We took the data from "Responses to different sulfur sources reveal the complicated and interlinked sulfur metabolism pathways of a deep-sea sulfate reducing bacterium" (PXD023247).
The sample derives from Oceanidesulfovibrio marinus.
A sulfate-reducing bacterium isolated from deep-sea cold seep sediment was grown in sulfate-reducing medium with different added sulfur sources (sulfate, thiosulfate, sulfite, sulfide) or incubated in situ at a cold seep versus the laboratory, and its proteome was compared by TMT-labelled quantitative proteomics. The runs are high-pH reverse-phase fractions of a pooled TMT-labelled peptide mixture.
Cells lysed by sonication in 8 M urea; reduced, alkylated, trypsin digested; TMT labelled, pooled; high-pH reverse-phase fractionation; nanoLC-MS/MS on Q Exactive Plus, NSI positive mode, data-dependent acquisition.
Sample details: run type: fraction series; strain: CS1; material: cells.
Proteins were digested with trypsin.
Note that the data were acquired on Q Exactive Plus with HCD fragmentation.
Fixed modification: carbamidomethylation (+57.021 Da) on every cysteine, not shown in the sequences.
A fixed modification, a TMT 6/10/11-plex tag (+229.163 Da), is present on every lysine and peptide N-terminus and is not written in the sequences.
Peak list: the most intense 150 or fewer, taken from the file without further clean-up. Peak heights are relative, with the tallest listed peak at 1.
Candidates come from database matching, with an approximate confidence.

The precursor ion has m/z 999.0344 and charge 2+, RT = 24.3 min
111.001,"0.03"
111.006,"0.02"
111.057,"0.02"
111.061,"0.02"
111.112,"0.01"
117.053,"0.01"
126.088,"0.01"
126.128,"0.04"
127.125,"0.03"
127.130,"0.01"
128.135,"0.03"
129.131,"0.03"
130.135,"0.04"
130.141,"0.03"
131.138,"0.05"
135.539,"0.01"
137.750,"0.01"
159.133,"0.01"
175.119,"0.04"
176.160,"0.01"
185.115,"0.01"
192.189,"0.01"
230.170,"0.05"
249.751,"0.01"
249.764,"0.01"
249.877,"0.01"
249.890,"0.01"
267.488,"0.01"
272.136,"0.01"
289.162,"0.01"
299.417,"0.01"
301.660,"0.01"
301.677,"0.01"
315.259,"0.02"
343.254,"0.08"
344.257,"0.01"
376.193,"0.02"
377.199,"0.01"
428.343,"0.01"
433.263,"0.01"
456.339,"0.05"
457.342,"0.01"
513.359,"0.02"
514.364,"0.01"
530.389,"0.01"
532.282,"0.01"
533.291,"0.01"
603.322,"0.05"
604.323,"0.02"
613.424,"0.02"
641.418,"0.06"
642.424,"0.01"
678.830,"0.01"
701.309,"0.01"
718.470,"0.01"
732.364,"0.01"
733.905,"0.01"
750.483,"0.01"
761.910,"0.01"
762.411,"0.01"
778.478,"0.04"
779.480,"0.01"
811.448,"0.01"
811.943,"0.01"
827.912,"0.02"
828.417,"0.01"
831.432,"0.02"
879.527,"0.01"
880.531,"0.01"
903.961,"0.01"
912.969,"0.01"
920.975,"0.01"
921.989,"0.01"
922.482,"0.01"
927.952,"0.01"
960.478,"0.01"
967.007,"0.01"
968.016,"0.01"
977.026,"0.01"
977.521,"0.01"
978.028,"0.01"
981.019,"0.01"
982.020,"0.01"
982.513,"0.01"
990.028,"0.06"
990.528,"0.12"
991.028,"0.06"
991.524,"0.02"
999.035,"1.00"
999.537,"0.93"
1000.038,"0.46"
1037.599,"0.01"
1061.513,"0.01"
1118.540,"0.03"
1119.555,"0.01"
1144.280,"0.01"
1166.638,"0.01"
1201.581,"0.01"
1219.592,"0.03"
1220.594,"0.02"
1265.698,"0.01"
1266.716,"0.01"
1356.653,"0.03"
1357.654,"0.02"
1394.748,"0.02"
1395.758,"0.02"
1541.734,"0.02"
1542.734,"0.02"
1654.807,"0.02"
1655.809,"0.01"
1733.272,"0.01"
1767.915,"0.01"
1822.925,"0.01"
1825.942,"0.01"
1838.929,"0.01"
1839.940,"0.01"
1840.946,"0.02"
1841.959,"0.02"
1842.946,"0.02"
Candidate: LLGQHTGTEVEAGVSNR [firm]
PTMs: only the fixed ones | Chemical formula: C81[13C]4H142N25[15N]O29 | Calculated mass: 1996.0541 Da | Mass error: +0.1 ppm | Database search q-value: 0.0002 | Protein's organism: Oceanidesulfovibrio marinus | Neutral mass: 1996.054 Da | Residues whose order the peaks leave open: none
Peak annotations: 175.12 -> y1+ +R, 289.16 -> y2+ +N, 376.19 -> y3+ +S, 532.28 -> y5+ +GV, 603.32 -> y6+ +A, 732.36 -> y7+ +E, 831.43 -> y8+ +V, 960.48 -> y9+ +E, 1061.51 -> y10+ +T, 1118.54 -> y11+ +G, 1219.59 -> y12+ +T, 1356.65 -> y13+ +H, 678.83 -> y13++, 1541.73 -> y15+ +GQ, 1654.81 -> y16+ +L, 827.91 -> y16++, 343.25 -> b1+ +L, 456.34 -> b2+ +L, 513.36 -> b3+ +G, 641.42 -> b4+ +Q, 778.48 -> b5+ +H, 879.53 -> b6+ +T, 1037.60 -> b8+ +GT, 1166.64 -> b9+ +E, 1265.70 -> b10+ +V, 1394.75 -> b11+ +E, 761.91 -> b13++ +AG, 811.45 -> b14++ +V, 272.14 -> y2-NH3+, 1201.58 -> y12-H2O+, 315.26 -> a1+, 428.34 -> a2+, 613.42 -> a4+, 750.48 -> a5+, 990.03 -> precursor-H2O++, 990.53 -> precursor-NH3++, 999.04 -> precursor++, 230.17 -> cleaved tag, 126.13 -> tag reporter, 127.13 -> tag reporter, 127.13 -> tag reporter, 128.14 -> tag reporter, 129.13 -> tag reporter, 130.14 -> tag reporter, 130.14 -> tag reporter, 131.14 -> tag reporter, 344.26 -> b1+ isotope, 377.20 -> y3+ isotope, 457.34 -> b2+ isotope, 514.36 -> b3+ isotope, 604.32 -> y6+ isotope, 642.42 -> b4+ isotope, 762.41 -> b13++ isotope, 779.48 -> b5+ isotope, 811.94 -> b14++ isotope, 828.42 -> y16++ isotope, 880.53 -> b6+ isotope, 991.03 -> precursor-NH3++ isotope, 991.52 -> precursor-NH3++ 2nd isotope, 999.54 -> precursor++ isotope, 1000.04 -> precursor++ 2nd isotope, 1220.59 -> y12+ isotope, 1357.65 -> y13+ isotope, 1395.76 -> b11+ isotope, 1542.73 -> y15+ isotope, 1655.81 -> y16+ isotope